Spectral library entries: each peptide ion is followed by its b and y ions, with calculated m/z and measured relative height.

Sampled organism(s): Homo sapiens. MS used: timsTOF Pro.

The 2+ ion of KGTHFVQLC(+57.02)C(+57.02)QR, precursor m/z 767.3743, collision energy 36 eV
(287.1714,69) "b3"
(424.2303,50) "b4"
(463.2082,66) "y3"
(571.2987,28) "b5"
(623.2388,93) "y4"
(670.3671,100) "b6"
(736.3229,49) "y5"
(798.4257,16) "b7"
(864.3815,80) "y6"
(963.4499,53) "y7"
(1110.5183,58) "y8"
(1247.5773,38) "y9"
(1405.6464,14) "y11"

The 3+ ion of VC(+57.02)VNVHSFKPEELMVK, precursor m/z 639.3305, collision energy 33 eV
(246.1812,72) "y2"
(260.1064,92) "b2"
(355.1761,57) "b6^2+"
(359.1747,91) "b3"
(377.2217,30) "y3"
(398.6922,60) "b7^2+"
(423.2255,37) "y7^2+"
(473.2177,24) "b4"
(490.3058,41) "y4"
(536.2739,60) "b9^2+"
(560.8072,77) "y9^2+"
(572.2861,9) "b5"
(604.3232,23) "y10^2+"
(619.3484,31) "y5"
(672.8527,66) "y11^2+"
(713.8428,38) "b12^2+"
(722.3868,27) "y12^2+"
(748.3909,62) "y6"
(770.3848,38) "b13^2+"
(779.4083,71) "y13^2+"
(796.3770,17) "b7"
(828.9425,100) "y14^2+"
(835.9051,20) "b14^2+"
(845.4437,52) "y7"
(908.9579,48) "y15^2+"
(943.4454,28) "b8"
(973.5387,9) "y8"
(1071.5404,19) "b9"
(1120.6071,19) "y9"
(1207.6392,16) "y10"

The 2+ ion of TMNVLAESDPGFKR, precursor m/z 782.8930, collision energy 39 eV
(233.0954,28) "b2"
(347.1384,43) "b3"
(446.2068,23) "b4"
(507.3038,23) "y4"
(559.2908,37) "b5"
(604.3566,100) "y5"
(630.3279,5) "b6"
(719.3835,11) "y6"
(759.3705,5) "b7"
(806.4155,11) "y7"
(846.4026,13) "b8"
(935.4581,16) "y8"
(961.4295,4) "b9"
(1006.4952,26) "y9"
(1119.5793,18) "y10"
(1332.6907,19) "y12"

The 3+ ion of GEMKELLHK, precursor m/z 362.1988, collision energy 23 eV
(255.6736,35) "y4^2+"
(284.1717,100) "y2"
(318.1118,22) "b3"
(320.1949,94) "y5^2+"
(384.2423,31) "y6^2+"
(397.2558,39) "y3"
(446.2068,25) "b4"
(449.7626,42) "y7^2+"
(510.3398,28) "y4"
(575.2494,24) "b5"
(639.3824,61) "y5"
(688.3334,17) "b6"
(767.4774,17) "y6"

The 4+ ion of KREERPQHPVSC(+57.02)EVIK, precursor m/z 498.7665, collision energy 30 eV
(260.1969,4) "y2"
(350.1985,26) "b5^2+"
(414.2459,44) "b3"
(462.7541,49) "b7^2+"
(466.2495,12) "y8^2+"
(488.3079,20) "y4"
(531.2836,100) "b8^2+"
(543.2885,5) "b4"
(579.8100,21) "b9^2+"
(629.3442,26) "b10^2+"
(648.3385,11) "y5"
(672.8602,5) "b11^2+"
(725.3852,12) "y12^2+"
(735.3705,17) "y6"
(817.3968,19) "b13^2+"
(834.4390,18) "y7"
(924.5010,5) "b7"

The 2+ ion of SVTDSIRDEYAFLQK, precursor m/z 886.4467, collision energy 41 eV
(275.1714,59) "y2"
(388.2554,100) "y3"
(403.1823,41) "b4"
(490.2144,10) "b5"
(535.3239,52) "y4"
(603.2985,21) "b6"
(606.3610,70) "y5"
(759.3995,36) "b7"
(769.4243,59) "y6"
(874.4265,44) "b8"
(898.4669,50) "y7"
(1003.4691,46) "b9"
(1013.4938,33) "y8"
(1166.5323,10) "b10"
(1169.5950,9) "y9"
(1237.5696,32) "b11"
(1384.6379,42) "b12"
(1497.7220,9) "b13"

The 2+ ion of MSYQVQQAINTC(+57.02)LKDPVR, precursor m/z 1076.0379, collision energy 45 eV
(371.2401,40) "y3"
(382.1431,100) "b3"
(486.2671,23) "y4"
(510.2017,26) "b4"
(614.3621,26) "y5"
(737.3287,75) "b6"
(865.3873,22) "b7"
(936.4244,10) "b8"
(988.5244,22) "y8"
(1049.5084,10) "b9"
(1102.5674,46) "y9"
(1163.5514,45) "b10"
(1286.6885,10) "y11"
(1414.7471,11) "y12"

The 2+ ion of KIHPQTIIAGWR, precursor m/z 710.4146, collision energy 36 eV
(361.1983,4) "y2"
(379.2452,100) "b3"
(418.2197,8) "y3"
(476.2980,13) "b4"
(489.2568,14) "y4"
(602.3409,41) "y5"
(705.4042,11) "b6"
(715.4250,22) "y6"
(816.4727,34) "y7"
(818.4883,7) "b7"
(944.5312,21) "y8"
(1002.6095,3) "b9"
(1041.5840,79) "y9"
(1178.6429,5) "y10"
(1245.7102,4) "b11"

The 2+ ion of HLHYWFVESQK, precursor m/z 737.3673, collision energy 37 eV
(251.1503,100) "b2"
(275.1714,49) "y2"
(362.2034,74) "y3"
(388.2092,44) "b3"
(491.2460,59) "y4"
(551.2725,20) "b4"
(590.3144,97) "y5"
(737.3518,75) "b5"
(737.3828,86) "y6"
(884.4202,34) "b6"
(923.4622,9) "y7"
(983.4886,29) "b7"
(1086.5255,44) "y8"
(1112.5312,8) "b8"
(1223.5844,22) "y9"

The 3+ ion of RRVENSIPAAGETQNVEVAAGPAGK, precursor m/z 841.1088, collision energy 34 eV
(372.2242,29) "y4"
(428.2434,19) "b7^2+"
(429.2456,100) "y5"
(541.3205,22) "b4"
(571.3198,19) "y7"
(576.3176,42) "b11^2+"
(799.4308,16) "y9"
(812.4135,48) "b15^2+"
(926.4690,72) "b17^2+"
(976.0032,62) "b18^2+"
(1011.5218,37) "b19^2+"
(1075.5510,39) "b21^2+"
(1188.1067,37) "b24^2+"

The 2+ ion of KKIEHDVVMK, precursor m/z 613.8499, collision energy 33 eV
(257.1972,41) "b2"
(278.1533,98) "y2"
(377.2217,15) "y3"
(476.2901,12) "y4"
(499.3239,100) "b4"
(591.3171,65) "y5"
(636.3828,27) "b5"
(728.3760,90) "y6"
(751.4097,34) "b6"
(850.4781,79) "b7"
(857.4186,45) "y7"
(970.5026,96) "y8"
(1080.5870,35) "b9"
(1098.5975,46) "y9"